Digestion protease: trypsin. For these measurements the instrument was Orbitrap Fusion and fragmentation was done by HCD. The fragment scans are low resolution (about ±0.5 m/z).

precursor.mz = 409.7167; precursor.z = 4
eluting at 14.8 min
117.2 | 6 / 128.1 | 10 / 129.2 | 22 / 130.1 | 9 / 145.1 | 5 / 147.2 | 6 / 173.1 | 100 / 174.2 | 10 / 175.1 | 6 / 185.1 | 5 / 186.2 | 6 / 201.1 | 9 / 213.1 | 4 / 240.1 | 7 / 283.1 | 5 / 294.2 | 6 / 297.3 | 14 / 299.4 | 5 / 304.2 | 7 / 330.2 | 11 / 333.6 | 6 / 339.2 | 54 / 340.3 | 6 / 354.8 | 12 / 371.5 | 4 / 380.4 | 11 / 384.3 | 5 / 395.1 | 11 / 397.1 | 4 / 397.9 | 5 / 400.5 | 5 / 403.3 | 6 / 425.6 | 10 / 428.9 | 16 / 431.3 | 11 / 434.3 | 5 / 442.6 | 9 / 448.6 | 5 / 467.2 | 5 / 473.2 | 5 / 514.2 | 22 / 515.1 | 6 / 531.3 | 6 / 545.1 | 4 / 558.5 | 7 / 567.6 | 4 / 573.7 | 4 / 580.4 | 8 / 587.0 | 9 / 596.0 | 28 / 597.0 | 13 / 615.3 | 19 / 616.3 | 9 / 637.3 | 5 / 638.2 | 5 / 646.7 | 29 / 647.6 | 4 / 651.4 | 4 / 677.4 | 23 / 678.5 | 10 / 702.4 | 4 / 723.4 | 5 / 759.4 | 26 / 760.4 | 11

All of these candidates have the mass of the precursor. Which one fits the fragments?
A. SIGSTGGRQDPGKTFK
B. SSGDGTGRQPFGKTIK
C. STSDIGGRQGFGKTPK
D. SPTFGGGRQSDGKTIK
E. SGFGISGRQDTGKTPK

Candidate A, SIGSTGGRQDPGKTFK.

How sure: 0.99
Fragment annotation: {"y1": 147.2, "a2": 173.1, "b2": 201.1, "b3-H2O": 240.1, "y2": 294.2, "y6++": 339.2, "y3": 395.1, "y12+++": 431.3, "y5": 580.4, "y11-H2O++": 587.0, "y11++": 596.0, "y12++": 646.7, "y6": 677.4, "y6 13C": 678.5}